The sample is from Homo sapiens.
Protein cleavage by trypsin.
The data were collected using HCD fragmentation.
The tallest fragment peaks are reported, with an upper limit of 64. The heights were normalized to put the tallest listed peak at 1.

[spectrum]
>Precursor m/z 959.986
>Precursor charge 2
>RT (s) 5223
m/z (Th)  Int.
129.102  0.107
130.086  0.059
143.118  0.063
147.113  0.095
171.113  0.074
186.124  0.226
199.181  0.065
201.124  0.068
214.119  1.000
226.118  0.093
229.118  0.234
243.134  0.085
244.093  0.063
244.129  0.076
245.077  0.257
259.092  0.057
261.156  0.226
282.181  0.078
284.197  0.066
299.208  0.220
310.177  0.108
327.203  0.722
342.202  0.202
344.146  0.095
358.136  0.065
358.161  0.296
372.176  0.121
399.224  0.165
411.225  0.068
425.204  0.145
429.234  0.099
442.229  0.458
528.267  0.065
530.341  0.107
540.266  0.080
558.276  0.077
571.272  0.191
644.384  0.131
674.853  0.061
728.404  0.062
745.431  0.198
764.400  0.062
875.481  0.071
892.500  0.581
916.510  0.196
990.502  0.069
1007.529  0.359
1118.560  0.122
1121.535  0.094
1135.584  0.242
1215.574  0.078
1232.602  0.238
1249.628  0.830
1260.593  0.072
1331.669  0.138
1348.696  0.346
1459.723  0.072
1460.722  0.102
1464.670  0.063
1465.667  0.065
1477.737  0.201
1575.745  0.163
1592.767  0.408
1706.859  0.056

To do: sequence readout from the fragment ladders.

The 2+ precursor at m/z 959.986 corresponds to a neutral mass of 1917.957 Da.

Reading the y ions from the C-terminus, with water plus a proton (19.018) as the start:
y1 147.113: +128.095 = K
y2 261.156: +114.043 = N
y4 530.341: +269.185 = possibly L/I + R (order not shown)
y5 644.384: +114.043 = N
y6 745.431: +101.047 = T
y7 892.500: +147.069 = F
y8 1007.529: +115.029 = D
y9 1135.584: +128.055 = Q
y10 1249.628: +114.044 = N
y11 1348.696: +99.068 = V
y12 1477.737: +129.041 = E
y13 1592.767: +115.030 = D
Step from the last y ion to MH+: 326.20 = a gap that this step does not resolve

b-ion series, N-terminus onward, starting at 1.007 (a proton):
b2 214.119: +213.112 = possibly G + R, or N + V (order not shown)
b3 327.203: +113.084 = L/I
b4 442.229: +115.026 = D
b5 571.272: +129.043 = E

Together the steps give (213.112 Da)LDEVNQDFTN(269.185 Da)NK, with each open stretch written as its mass. Each L may be isoleucine.

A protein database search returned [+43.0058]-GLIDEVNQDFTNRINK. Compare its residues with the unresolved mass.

- [+43.0058]-GL: calculated 213.111, observed 213.112
- RI: calculated 269.185, observed 269.185
The peptide's calculated mass is 1917.954 Da.

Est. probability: 0.99
Annotation: {"y1": 147.113, "y2": 261.156, "y4": 530.341, "y5": 644.384, "y6": 745.431, "y7": 892.500, "y8": 1007.529, "y9": 1135.584, "y10": 1249.628, "y11": 1348.696, "y11²⁺": 674.853, "y12": 1477.737, "y13": 1592.767, "b2": 214.119, "b3": 327.203, "b4": 442.229, "b5": 571.272, "y1-H2O": 129.102, "y1-NH3": 130.086, "y2-NH3": 244.129, "y6-NH3": 728.404, "y7-NH3": 875.481, "y8-NH3": 990.502, "y9-NH3": 1118.560, "y10-NH3": 1232.602, "y11-NH3": 1331.669, "y12-H2O": 1459.723, "y12-NH3": 1460.722, "y13-NH3": 1575.745, "a2": 186.124, "a3": 299.208, "internal ID-CO": 201.124, "internal ID": 229.118, "internal QD": 244.093, "internal DE": 245.077, "internal LID": 342.202, "internal DEV": 344.146, "internal NQD": 358.136, "internal IDE": 358.161}